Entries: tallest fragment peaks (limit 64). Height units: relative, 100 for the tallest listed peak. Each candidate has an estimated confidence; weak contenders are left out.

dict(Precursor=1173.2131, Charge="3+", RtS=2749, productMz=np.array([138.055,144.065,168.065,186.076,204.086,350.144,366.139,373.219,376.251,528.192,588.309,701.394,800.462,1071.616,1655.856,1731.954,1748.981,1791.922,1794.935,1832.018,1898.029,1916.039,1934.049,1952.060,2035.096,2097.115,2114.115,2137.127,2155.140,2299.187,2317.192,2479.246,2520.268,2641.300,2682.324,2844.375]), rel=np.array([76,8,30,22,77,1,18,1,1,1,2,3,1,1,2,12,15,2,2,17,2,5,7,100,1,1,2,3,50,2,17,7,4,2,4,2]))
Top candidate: [TMTpro]-ANSTGTLVITNPTR with an N-glycan of about 1769 Da, composition not settled
Estimated probability: 0.90
Not ruled out: -
Assigned peaks:
m/z 373.22: y3+
m/z 588.31: y5+
m/z 701.39: y6+
m/z 800.46: y7+
m/z 1071.62: y10+
m/z 376.25: b1+
m/z 138.06: ox HexNAc fragment
m/z 144.07: ox HexNAc fragment
m/z 168.07: ox HexNAc-2H2O
m/z 186.08: ox HexNAc-H2O
m/z 204.09: ox HexNAc
m/z 366.14: ox HexHexNAc
m/z 528.19: ox Hex2HexNAc
m/z 1748.98: Y0+
m/z 1952.06: Y1+
m/z 2155.14: Y2+
m/z 2317.19: Y3+
m/z 2479.25: Y4+
m/z 2641.30: Y5+

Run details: Organism(s): Rattus norvegicus. Recorded for this sample: material: hippocampus; time: aged (70 weeks old at start); tmt mix: ethanol gavage and water gavage rats; fraction: 23. The digesting enzyme was trypsin. The measurements were made on Q Exactive HF.